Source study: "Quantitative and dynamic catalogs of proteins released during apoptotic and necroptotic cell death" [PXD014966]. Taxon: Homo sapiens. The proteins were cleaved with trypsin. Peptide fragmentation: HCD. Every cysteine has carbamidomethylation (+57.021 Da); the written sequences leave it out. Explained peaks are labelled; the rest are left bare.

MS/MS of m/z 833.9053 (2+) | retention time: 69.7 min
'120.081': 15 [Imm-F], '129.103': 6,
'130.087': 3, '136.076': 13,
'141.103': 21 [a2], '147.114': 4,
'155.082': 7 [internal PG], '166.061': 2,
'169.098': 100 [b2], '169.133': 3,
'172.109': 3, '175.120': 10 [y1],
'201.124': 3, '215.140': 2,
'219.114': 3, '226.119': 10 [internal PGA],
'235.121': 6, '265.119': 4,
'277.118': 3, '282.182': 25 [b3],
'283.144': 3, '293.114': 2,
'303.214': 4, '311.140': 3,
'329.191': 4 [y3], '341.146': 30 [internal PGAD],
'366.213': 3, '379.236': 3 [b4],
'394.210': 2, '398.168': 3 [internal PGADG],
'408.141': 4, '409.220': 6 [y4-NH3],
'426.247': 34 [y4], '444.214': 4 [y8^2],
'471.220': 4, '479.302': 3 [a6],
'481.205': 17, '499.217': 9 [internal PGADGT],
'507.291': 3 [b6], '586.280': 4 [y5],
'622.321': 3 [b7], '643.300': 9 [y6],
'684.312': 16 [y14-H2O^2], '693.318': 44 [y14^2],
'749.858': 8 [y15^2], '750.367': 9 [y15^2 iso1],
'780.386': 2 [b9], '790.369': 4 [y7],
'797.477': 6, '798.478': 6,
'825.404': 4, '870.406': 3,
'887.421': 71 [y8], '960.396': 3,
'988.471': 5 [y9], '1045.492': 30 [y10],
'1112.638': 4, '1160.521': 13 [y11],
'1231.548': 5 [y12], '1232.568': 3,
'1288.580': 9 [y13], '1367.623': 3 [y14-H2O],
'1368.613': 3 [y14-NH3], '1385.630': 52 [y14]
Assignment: PALPGADGTPFGCPPGR - confident, 99%
Chemical formula: C73H111N21O22S; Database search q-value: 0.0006; Taxon: Homo sapiens; Residues whose order the peaks leave open: P1-A2, P15-G16